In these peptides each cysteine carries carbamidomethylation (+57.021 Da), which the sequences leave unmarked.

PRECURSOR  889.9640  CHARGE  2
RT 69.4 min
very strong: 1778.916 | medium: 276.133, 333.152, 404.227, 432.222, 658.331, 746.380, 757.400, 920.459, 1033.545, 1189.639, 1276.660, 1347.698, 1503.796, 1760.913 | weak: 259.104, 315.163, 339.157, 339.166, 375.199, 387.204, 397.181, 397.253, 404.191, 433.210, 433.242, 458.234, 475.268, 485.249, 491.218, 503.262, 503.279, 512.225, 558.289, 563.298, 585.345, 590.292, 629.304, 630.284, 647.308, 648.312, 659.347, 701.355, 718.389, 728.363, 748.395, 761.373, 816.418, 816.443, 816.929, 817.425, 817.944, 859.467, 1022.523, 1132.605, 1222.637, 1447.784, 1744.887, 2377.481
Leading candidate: FQGVASGVLYVTCHLK
ID confidence: 0.99
Next best: none found
PTMs: only the fixed ones; Elemental formula: C81H127N21O22S; Monoisotopic mass: 1777.9185 Da; Precursor mass error: -2.9 ppm; Backbone bonds with an ion: 13 of 15; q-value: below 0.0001; Source protein: Zona pellucida sperm-binding protein 3 (A0A8C9XXY7); Location: 307-322; Measured neutral mass: 1777.913 Da; Residues the ladder does not order: H14-K16
Fragment ions:
| m/z | ion |
|---|---|
| 259.10 | b2-NH3 |
| 276.13 | b2 |
| 315.16 | GVAS internal |
| 333.15 | b3 |
| 397.25 | y3 |
| 404.23 | a4 |
| 432.22 | b4 |
| 433.24 | GVLY internal |
| 475.27 | a5 |
| 485.25 | b5-H2O |
| 503.26 | b5 |
| 512.23 | TCHL internal |
| 558.29 | y9-NH3^2 |
| 590.29 | b6 |
| 629.30 | b7-H2O |
| 630.28 | b7-NH3 |
| 647.31 | b7 |
| 658.33 | y5 |
| 718.39 | a8 |
| 728.36 | b8-H2O |
| 746.38 | b8 |
| 757.40 | y6 |
| 816.44 | y15^2 |
| 859.47 | b9 |
| 920.46 | y7 |
| 1022.52 | b10 |
| 1033.55 | y8 |
| 1132.61 | y9 |
| 1189.64 | y10 |
| 1222.64 | b12 |
| 1276.66 | y11 |
| 1347.70 | y12 |
| 1503.80 | y14 |
| 1778.92 | prec |

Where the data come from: The peptides come from proteins digested with trypsin. Note that the instrument was timsTOF Pro.